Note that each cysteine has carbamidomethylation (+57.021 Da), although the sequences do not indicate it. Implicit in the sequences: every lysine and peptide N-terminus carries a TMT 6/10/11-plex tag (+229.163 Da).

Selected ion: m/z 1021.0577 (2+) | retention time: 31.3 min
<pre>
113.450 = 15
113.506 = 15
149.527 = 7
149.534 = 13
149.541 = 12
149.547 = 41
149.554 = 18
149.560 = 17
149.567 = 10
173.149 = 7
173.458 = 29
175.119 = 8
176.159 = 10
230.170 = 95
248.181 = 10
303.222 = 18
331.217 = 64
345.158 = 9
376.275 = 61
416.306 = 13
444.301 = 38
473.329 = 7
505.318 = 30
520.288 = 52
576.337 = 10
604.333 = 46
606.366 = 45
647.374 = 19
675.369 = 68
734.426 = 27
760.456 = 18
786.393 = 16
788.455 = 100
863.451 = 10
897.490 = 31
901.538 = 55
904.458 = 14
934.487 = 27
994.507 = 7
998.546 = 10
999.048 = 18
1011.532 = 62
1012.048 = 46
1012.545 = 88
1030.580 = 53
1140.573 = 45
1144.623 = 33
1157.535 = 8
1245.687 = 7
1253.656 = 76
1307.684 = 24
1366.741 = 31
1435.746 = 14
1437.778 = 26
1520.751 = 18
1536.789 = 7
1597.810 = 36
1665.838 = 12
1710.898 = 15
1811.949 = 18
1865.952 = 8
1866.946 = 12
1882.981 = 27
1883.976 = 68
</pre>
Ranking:
1. TICAILENYQTEK: 99%
PTMs: only the fixed ones; Molecular formula: C84[13C]8H151N19[15N]2O28S; Share of listed intensity explained: 71%; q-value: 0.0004; Observed mass: 2040.101 Da
Assigned peaks: 376.275 is y1 +K, 505.318 is y2 +E, 606.366 is y3 +T, 734.426 is y4 +Q, 897.490 is y5 +Y, 1011.532 is y6 +N, 1140.573 is y7 +E, 1253.656 is y8 +L, 1366.741 is y9 +I, 1437.778 is y10 +A, 1597.810 is y11 +C, 1710.898 is y12 +I, 331.217 is b1 +T, 444.301 is b2 +I, 604.333 is b3 +C, 675.369 is b4 +A, 788.455 is b5 +I, 901.538 is b6 +L, 1030.580 is b7 +E, 1144.623 is b8 +N, 1307.684 is b9 +Y, 1435.746 is b10 +Q, 1536.789 is b11 +T, 1665.838 is b12 +E, 994.507 is y6-NH3, 303.222 is a1, 416.306 is a2, 576.337 is a3, 647.374 is a4, 760.456 is a5, 1012.048 is prec-H2O^2, 1012.545 is prec-NH3^2, 345.158 is internal-ICA, 230.170 is tag ion

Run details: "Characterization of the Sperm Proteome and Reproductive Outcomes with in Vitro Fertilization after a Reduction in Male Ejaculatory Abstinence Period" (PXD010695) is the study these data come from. Species of origin: Homo sapiens. Digestion protease: trypsin. The instrument was Orbitrap Fusion, and the fragmentation method was HCD.